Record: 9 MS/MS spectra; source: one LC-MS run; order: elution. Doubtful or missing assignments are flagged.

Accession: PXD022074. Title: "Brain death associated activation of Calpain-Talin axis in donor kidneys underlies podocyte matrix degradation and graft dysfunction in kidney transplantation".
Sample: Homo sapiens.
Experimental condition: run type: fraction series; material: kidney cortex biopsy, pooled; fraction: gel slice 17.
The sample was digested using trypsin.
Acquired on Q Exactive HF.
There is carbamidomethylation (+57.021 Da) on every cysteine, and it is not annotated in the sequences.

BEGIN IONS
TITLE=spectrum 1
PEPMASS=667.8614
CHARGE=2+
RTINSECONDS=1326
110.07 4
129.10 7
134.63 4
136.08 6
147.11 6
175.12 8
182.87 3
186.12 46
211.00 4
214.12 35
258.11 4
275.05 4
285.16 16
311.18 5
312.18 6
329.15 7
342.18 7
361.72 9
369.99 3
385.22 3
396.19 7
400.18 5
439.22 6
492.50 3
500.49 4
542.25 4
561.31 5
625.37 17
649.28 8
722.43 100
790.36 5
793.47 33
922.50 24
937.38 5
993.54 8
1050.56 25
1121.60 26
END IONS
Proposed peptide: NVAGAEAPPPQKR 0.99
Formula: C57H95N19O18
Ions assigned: [(175.12, "y1"), (186.12, "a2"), (214.12, "b2"), (258.11, "internal-GAE"), (285.16, "b3"), (342.18, "b4"), (361.72, "y6²⁺"), (396.19, "b5-NH3"), (542.25, "b6"), (561.31, "y11²⁺"), (625.37, "y5"), (722.43, "y6"), (790.36, "b9-NH3"), (793.47, "y7"), (922.50, "y8"), (993.54, "y9"), (1050.56, "y10"), (1121.60, "y11")]

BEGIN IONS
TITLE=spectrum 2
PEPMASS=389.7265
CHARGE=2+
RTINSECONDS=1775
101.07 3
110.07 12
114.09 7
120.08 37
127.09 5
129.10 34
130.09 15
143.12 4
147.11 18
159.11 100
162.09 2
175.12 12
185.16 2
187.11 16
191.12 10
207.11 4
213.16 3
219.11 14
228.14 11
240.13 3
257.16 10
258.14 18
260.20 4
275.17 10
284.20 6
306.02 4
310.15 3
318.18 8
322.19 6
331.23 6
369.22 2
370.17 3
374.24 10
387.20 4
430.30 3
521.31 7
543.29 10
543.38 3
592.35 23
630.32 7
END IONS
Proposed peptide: SVAFVQK 0.99
Formula: C36H59N9O10
Ions assigned: [(101.07, "Q immonium"), (120.08, "F immonium"), (129.10, "y1-H2O"), (130.09, "y1-NH3"), (147.11, "y1"), (159.11, "a2"), (187.11, "b2"), (191.12, "internal-AF-CO"), (219.11, "internal-AF"), (228.14, "internal-VQ"), (240.13, "b3-H2O"), (257.16, "y2-H2O"), (258.14, "b3"), (275.17, "y2"), (318.18, "internal-VAF"), (374.24, "y3"), (387.20, "b4-H2O"), (521.31, "y4"), (592.35, "y5")]

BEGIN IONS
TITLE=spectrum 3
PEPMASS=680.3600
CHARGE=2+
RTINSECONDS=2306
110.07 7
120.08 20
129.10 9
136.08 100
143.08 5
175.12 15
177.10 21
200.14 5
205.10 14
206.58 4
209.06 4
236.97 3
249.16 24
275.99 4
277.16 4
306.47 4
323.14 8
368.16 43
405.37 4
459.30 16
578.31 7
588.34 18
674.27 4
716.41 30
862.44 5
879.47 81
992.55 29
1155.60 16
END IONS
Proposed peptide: GFYIYQEGVKR 0.99
Formula: C64H94N16O17
Ions assigned: [(120.08, "F immonium"), (136.08, "Y immonium"), (175.12, "y1"), (177.10, "a2"), (205.10, "b2"), (249.16, "internal-YI-CO"), (277.16, "internal-YI"), (368.16, "b3"), (459.30, "y4"), (578.31, "y9²⁺"), (588.34, "y5"), (716.41, "y6"), (862.44, "y7-NH3"), (879.47, "y7"), (992.55, "y8"), (1155.60, "y9")]

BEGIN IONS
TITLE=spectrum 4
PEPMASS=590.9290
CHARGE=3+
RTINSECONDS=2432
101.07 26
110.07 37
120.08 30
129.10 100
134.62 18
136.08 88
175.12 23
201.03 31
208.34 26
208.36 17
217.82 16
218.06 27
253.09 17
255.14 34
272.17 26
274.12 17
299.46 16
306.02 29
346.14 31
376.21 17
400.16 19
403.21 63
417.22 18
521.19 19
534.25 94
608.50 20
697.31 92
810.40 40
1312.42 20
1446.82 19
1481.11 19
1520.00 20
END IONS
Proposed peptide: GCFDHSKELYMMPR 0.99
Formula: C76H115N21O22S3
Ions assigned: [(110.07, "H immonium"), (120.08, "F immonium"), (136.08, "Y immonium"), (175.12, "y1"), (218.06, "b2"), (255.14, "y2-NH3"), (272.17, "y2"), (400.16, "internal-FDH"), (403.21, "y3"), (534.25, "y4"), (697.31, "y5"), (810.40, "y6")]

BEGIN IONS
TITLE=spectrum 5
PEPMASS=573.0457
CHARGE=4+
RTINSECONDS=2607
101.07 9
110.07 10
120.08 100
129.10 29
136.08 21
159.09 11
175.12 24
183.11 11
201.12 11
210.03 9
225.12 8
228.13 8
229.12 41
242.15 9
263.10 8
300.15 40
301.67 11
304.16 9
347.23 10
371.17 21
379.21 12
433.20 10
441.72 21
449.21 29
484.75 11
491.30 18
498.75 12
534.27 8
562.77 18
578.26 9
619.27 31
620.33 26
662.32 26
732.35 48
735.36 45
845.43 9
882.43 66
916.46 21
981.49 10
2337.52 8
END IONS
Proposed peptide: LPGYASHQVGVAGAVFDESTRK 0.60
Ions assigned: [(101.07, "Q immonium"), (110.07, "H immonium"), (120.08, "F immonium"), (129.10, "y1-H2O"), (136.08, "Y immonium"), (228.13, "internal-QV"), (263.10, "internal-FD"), (301.67, "y5-H2O²⁺"), (433.20, "y7-NH3²⁺"), (441.72, "y7²⁺"), (491.30, "y4"), (620.33, "y5"), (735.36, "y6"), (882.43, "y7"), (981.49, "y8")]

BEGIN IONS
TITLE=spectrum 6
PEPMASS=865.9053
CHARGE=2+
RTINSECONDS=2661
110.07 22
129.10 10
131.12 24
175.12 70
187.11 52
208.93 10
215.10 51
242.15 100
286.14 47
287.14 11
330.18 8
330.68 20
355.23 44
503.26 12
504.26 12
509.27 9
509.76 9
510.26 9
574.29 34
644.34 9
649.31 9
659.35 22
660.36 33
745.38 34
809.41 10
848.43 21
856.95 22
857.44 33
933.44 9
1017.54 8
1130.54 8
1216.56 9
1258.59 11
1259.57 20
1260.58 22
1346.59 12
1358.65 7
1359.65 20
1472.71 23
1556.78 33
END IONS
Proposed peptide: DVAVSYYHFYHMAK 0.90
Formula: C82H111N19O21S
Ions assigned: [(110.07, "H immonium"), (129.10, "y1-H2O"), (187.11, "a2"), (215.10, "b2"), (286.14, "b3"), (649.31, "y5"), (933.44, "y7"), (1259.57, "y9"), (1260.58, "y9 13C"), (1346.59, "y10")]

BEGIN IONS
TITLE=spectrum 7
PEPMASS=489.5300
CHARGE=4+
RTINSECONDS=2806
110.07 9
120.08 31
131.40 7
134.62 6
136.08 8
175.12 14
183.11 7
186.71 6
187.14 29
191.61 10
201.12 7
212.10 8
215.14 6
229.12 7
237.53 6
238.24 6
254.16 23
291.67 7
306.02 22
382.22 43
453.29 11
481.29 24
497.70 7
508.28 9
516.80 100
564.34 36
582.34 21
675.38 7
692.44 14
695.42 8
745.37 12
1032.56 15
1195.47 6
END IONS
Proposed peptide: RPQVTLLDPNEKYLLR 0.90
Formula: C88H147N25O25
Ions assigned: [(136.08, "Y immonium"), (175.12, "y1"), (183.11, "internal-VT-H2O"), (187.14, "internal-TL-CO"), (191.61, "b3²⁺"), (201.12, "internal-VT"), (212.10, "internal-PN"), (215.14, "internal-TL"), (229.12, "internal-LD"), (254.16, "b2"), (291.67, "b5²⁺"), (382.22, "b3"), (453.29, "a4"), (481.29, "b4"), (508.28, "y8-NH3²⁺"), (516.80, "y8²⁺"), (582.34, "b5"), (692.44, "y5"), (695.42, "b6")]

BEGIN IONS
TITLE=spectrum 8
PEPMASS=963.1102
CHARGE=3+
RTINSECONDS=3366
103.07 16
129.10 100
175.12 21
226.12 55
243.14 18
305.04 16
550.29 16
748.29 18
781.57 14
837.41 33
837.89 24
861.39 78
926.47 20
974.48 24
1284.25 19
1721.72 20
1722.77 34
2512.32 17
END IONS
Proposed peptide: KNPM[Oxidation]TNYTTVPQEFMDHSISPFMR 0.60
Ions assigned: [(175.12, "y1"), (226.12, "b2-NH3"), (243.14, "b2"), (550.29, "y4"), (861.39, "y14²⁺"), (974.48, "y8")]

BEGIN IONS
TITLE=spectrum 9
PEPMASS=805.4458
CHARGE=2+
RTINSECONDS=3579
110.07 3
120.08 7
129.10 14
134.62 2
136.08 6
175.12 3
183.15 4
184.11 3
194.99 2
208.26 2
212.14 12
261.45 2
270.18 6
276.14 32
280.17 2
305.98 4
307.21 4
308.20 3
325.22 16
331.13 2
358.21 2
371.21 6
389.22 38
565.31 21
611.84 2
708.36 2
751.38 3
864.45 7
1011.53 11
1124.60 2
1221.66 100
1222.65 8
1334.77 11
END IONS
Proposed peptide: M[Oxidation]KLPIFIADAFTAR 0.99
Formula: C75H120N18O19S
Ions assigned: [(120.08, "F immonium"), (175.12, "y1"), (212.14, "b2-CH4SO"), (276.14, "b2"), (325.22, "b3-CH4SO"), (358.21, "internal-PIF"), (371.21, "b3-H2O"), (389.22, "b3"), (565.31, "y5"), (751.38, "y7"), (864.45, "y8"), (1011.53, "y9"), (1124.60, "y10"), (1221.66, "y11")]